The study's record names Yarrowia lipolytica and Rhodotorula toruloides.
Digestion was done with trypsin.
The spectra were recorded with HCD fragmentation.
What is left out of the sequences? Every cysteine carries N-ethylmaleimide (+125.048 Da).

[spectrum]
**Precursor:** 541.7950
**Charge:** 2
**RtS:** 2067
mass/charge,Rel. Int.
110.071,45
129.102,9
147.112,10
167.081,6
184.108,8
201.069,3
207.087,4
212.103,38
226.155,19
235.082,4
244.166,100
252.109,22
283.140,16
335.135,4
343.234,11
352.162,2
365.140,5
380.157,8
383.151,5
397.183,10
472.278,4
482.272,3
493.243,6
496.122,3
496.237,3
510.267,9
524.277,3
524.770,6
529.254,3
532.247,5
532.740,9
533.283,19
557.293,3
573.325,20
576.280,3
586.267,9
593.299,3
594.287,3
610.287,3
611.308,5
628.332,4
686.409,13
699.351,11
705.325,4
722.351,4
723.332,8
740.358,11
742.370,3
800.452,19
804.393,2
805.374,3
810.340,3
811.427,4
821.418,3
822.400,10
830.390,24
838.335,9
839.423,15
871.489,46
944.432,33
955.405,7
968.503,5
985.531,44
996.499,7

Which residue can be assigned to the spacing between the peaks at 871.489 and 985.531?
The gap is 114.042, which matches asparagine (N), residue mass 114.043.

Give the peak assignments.
y1 (147.112) | y2 (244.166) | y3 (343.234) | y4 (472.278) | y5 (573.325) | y6 (686.409) | y7 (800.452) | y8 (871.489) | y9 (985.531) | b2 (212.103) | b3 (283.140) | b4 (397.183) | b5 (510.267) | b7 (740.358) | b8 (839.423) | y1-H2O (129.102) | y2-H2O (226.155) | y9-NH3 (968.503) | b4-NH3 (380.157) | b5-NH3 (493.243) | b6-H2O (593.299) | b6-NH3 (594.287) | b7-H2O (722.351) | b7-NH3 (723.332) | b8-H2O (821.418) | b8-NH3 (822.400) | a2 (184.108) | a5 (482.272) | a8 (811.427) | precursor-NH3^2 (533.283)

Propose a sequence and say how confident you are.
{"PNANLTEVPK": 0.99}

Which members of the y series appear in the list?
y1, y2, y3, y4, y5, y6, y7, y8 and y9.

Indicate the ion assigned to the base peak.
The ion y2 gives the peak at m/z 244.166; it corresponds to the last 2 residues (PK), charge 1+.

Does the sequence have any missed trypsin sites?
None present.

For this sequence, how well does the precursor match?
Taking 541.7957 as the calculated m/z, the error equals -1.2 ppm.